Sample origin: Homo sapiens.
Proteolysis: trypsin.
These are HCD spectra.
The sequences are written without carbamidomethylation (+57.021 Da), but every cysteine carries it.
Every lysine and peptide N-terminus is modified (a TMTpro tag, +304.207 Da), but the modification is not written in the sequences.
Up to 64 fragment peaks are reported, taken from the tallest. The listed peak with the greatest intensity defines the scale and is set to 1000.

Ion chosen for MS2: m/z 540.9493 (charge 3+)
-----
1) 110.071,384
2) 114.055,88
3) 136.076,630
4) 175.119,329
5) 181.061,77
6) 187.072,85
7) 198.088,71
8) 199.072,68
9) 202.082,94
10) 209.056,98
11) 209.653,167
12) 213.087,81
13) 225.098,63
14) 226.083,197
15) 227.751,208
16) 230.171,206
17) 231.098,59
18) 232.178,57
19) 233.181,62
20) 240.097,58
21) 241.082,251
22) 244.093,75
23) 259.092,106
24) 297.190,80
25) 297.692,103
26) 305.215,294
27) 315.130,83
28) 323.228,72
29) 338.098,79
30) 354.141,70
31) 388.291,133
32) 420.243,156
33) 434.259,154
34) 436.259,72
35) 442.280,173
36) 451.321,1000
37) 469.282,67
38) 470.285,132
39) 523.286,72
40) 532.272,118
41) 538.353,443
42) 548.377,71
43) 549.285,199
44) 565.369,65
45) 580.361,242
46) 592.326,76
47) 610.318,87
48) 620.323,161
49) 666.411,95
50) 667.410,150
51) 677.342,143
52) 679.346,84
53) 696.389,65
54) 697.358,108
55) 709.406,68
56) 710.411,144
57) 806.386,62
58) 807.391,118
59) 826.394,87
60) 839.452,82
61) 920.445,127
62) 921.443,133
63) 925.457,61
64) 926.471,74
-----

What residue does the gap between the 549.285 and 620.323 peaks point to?
The observed gap, 71.038, agrees with the residue mass of alanine (A), 71.037.

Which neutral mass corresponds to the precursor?
That works out to 1619.826 Da: (m/z − 1.00728) × 3.

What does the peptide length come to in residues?
Its length is 9 residues.

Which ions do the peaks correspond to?
451.32 → y1
538.35 → y2
420.24 → b1
549.29 → b2
620.32 → b3
677.34 → b4
806.39 → b5
592.33 → a3
136.08 → Imm-Y
305.22 → intact tag

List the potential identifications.
DEAGENYSK (confident, 99%)

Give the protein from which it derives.
Spermatid perinuclear RNA-binding protein (STRBP, Q96SI9), residues 67 to 75.

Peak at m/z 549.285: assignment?
m/z 549.285 represents b2, namely the first 2 residues (DE), charge 1+.

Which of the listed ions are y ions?
y1 and y2.

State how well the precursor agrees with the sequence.
Calculation gives m/z 540.9502, hence an error of -1.7 ppm.